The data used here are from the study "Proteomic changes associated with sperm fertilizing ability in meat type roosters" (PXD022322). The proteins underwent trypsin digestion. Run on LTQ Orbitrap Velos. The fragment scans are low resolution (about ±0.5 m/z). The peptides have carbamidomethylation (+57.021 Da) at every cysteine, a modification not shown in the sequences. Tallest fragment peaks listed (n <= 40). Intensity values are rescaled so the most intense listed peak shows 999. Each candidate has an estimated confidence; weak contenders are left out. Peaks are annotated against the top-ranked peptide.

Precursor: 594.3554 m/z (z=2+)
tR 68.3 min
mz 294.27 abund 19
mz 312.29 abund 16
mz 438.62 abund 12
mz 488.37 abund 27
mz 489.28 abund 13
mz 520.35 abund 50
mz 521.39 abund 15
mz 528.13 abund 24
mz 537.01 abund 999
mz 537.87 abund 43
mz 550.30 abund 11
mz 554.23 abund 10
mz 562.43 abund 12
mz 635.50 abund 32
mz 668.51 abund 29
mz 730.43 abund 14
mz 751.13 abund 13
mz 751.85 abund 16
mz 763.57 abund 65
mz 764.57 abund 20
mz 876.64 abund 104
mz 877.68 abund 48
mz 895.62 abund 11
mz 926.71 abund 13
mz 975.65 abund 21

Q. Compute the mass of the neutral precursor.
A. Mass (neutral) 1186.696 Da, computed as (m/z − 1.00728) × 2.

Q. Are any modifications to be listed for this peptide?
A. None to report.

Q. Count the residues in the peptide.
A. Its length is 10 residues.

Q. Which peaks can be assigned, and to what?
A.
y4 520.35
y5 635.50
y7 876.64
y8 975.65
y8^2 488.37
y9^2 537.01
b3 312.29
b6 668.51
y9-18^2 528.13
y4 isotope 521.39

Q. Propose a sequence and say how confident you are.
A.
1. DPVLKDLLFK | 0.99

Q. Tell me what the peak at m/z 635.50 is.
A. m/z 635.50 is identified as y5, representing the last 5 residues (DLLFK), charge 1+.

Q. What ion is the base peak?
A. Peak at m/z 537.01, assigned y9^2: the last 9 residues (PVLKDLLFK), charge 2+.

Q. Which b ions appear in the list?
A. b3 and b6.